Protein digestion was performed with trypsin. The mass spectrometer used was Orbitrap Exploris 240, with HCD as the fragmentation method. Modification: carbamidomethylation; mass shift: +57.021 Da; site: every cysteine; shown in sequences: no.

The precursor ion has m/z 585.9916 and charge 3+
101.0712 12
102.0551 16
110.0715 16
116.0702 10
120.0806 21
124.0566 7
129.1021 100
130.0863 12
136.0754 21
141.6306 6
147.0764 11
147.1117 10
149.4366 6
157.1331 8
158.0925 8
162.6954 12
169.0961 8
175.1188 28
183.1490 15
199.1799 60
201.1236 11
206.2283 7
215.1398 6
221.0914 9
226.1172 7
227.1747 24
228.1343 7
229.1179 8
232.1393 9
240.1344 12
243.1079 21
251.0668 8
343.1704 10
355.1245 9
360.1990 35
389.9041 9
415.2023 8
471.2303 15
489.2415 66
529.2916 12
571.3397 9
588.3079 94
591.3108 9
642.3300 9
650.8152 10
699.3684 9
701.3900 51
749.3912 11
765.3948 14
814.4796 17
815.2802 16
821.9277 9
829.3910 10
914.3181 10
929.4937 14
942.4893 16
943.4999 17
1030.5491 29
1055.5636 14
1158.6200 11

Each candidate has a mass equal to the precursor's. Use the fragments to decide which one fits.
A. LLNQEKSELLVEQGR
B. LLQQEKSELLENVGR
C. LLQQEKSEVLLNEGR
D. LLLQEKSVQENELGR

Final answer: A, LLNQEKSELLVEQGR.

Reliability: 0.99
Peaks accounted for:
ion	m/z
Imm-Q	101.0712
Imm-E	102.0551
y(1)-NH3	158.0925
y(1)	175.1188
a(2)	199.1799
int(VE-CO)	201.1236
b(2)	227.1747
int(LN)	228.1343
int(VE)	229.1179
y(2)	232.1393
int(NQ)	243.1079
y(3)-NH3	343.1704
y(3)	360.1990
y(4)-H2O	471.2303
y(4)	489.2415
y(5)	588.3079
y(12)-H2O++	699.3684
y(6)	701.3900
y(13)++	765.3948
y(7)	814.4796
y(14)++	821.9277
b(8)	942.4893
b(8) iso1	943.4999
y(9)	1030.5491
b(9)	1055.5636